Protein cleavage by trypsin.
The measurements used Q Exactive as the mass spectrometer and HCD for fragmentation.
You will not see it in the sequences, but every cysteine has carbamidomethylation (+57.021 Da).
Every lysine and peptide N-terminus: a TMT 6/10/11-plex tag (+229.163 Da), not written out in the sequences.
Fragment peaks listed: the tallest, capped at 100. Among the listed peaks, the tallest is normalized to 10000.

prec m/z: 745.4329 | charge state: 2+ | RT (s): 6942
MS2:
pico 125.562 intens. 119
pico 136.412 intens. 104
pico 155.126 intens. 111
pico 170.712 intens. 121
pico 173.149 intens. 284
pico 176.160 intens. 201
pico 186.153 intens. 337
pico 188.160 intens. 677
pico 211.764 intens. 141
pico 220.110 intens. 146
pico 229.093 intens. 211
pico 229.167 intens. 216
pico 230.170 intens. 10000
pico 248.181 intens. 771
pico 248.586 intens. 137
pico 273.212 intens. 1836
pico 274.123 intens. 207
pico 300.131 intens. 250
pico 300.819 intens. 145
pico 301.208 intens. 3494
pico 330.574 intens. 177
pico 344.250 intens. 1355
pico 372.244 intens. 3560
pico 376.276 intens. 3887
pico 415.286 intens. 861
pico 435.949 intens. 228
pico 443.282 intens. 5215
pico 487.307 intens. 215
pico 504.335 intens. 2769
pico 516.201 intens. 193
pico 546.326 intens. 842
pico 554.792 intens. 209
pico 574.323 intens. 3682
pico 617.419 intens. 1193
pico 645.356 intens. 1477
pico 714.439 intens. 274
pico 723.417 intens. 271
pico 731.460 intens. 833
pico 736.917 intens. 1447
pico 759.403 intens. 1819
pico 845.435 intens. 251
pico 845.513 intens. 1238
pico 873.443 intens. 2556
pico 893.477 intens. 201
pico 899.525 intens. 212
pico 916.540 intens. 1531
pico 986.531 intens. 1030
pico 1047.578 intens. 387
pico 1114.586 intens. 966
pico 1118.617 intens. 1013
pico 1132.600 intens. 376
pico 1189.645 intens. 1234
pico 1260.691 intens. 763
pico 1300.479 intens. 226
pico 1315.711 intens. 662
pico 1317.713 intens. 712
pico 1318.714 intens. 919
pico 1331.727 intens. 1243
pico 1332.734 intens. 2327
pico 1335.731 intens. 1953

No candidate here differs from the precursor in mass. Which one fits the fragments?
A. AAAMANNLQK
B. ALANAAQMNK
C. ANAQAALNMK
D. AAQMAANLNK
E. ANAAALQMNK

A, which is AAAMANNLQK. Compare the matched b and y ions: 17 for A, 4 for B, 4 for C, 6 for D and 4 for E.

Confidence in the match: very high, 99%
Peak identities: tag ion (230.170), b3 (443.282), y1 (376.276), b4 (574.323), b2 (372.244), b1 (301.208), y2 (504.335), b7 (873.443), a1 (273.212), b6 (759.403), y6 (916.540), b5 (645.356), parent-NH3^2 (736.917), a2 (344.250), y9 (1189.645), y3 (617.419), b8 (986.531), y8 (1118.617), b9 (1114.586), a3 (415.286), a4 (546.326), y4 (731.460), y7 (1047.578), y4-NH3 (714.439), internal ANN (300.131), y2-NH3 (487.307), internal NN (229.093), internal AAM (274.123)